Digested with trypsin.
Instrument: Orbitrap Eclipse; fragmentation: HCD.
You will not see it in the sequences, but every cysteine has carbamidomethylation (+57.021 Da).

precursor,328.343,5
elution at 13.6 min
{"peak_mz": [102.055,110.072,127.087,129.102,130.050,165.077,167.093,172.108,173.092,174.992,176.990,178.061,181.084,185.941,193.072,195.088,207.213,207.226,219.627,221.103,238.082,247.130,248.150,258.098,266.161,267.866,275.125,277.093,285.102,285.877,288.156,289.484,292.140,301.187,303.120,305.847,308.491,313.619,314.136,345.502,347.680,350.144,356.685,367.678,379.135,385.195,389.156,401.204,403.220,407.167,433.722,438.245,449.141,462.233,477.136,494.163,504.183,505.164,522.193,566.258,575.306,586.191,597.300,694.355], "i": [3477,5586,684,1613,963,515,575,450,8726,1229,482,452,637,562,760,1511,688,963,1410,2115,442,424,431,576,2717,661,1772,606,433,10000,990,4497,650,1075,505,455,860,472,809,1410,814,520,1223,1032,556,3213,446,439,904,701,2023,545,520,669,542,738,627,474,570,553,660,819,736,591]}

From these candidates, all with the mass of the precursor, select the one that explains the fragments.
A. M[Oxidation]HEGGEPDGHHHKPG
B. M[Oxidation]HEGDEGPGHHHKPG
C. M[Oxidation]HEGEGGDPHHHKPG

Candidate B.

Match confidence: highly likely
Close rivals: MH[Oxidation]EGDEGPGHHHKPG - less likely
Annotated peaks, assuming the first: 173.092 = y2, 301.187 = y3, 438.245 = y4, 219.627 = y4^2, 575.306 = y5, 288.156 = y5^2, 356.685 = y6^2, 385.195 = y7^2, 433.722 = y8^2, 289.484 = y8^3, 462.233 = y9^2, 308.491 = y9^3, 285.102 = b2, 586.191 = b5, 221.103 = b2-64, 350.144 = b3-64, 407.167 = b4-64, 522.193 = b5-64, 292.140 = int(PGH), 403.220 = int(HHK), 566.258 = int(PGHHH), 694.355 = int(PGHHHK), 102.055 = E immonium, 110.072 = H immonium